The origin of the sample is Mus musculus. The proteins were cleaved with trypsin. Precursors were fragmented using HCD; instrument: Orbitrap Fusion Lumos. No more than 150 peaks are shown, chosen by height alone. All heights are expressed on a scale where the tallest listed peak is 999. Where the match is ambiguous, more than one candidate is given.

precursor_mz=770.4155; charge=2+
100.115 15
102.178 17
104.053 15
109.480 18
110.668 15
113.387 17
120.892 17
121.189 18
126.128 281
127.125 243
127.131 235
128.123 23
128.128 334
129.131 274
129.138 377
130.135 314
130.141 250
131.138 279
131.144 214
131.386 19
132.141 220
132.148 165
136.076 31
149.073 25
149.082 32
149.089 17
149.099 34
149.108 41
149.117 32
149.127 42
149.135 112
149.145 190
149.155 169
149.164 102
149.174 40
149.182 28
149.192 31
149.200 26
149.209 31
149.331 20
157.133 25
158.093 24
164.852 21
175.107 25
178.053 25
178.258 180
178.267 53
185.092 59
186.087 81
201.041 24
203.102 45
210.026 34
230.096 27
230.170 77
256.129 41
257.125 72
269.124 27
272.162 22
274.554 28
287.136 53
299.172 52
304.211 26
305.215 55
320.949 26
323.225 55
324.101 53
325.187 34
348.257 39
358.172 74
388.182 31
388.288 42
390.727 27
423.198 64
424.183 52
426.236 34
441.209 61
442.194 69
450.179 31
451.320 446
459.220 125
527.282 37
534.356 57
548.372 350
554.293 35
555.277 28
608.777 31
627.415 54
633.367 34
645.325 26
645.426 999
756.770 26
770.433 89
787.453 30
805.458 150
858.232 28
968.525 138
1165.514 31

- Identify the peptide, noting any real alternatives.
  TTANAIYC[Carbamidomethyl]PPK[TMTpro] (firm)

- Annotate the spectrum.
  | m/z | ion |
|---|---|
| 126.13 | reporter ion |
| 127.13 | reporter ion |
| 127.13 | reporter ion |
| 128.12 | reporter ion |
| 128.13 | reporter ion |
| 129.13 | reporter ion |
| 129.14 | reporter ion |
| 130.14 | reporter ion |
| 130.14 | reporter ion |
| 131.14 | reporter ion |
| 131.14 | reporter ion |
| 132.14 | reporter ion |
| 132.15 | reporter ion |
| 136.08 | imm Y |
| 158.09 | int AN-CO |
| 175.11 | a2+ |
| 185.09 | b2-H2O+ |
| 186.09 | int AN |
| 203.10 | b2+ |
| 256.13 | b3-H2O+ |
| 257.13 | int ANA |
| 269.12 | int TAN-H2O |
| 287.14 | int TAN |
| 299.17 | int NAI |
| 305.22 | cleaved tag |
| 324.10 | int YC[Carbamidomethyl] |
| 358.17 | int TANA |
| 388.18 | b4+ |
| 441.21 | b5-H2O+ |
| 442.19 | b5-NH3+ |
| 451.32 | y1+ |
| 459.22 | b5+ |
| 548.37 | y2+ |
| 554.29 | b6-H2O+ |
| 555.28 | b6-NH3+ |
| 627.42 | y3-H2O+ |
| 645.43 | y3+ |
| 805.46 | y4+ |
| 968.53 | y5+ |

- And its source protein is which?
  26S proteasome non-ATPase regulatory subunit 11 (Psmd11, Q8BG32), residues 195 to 205.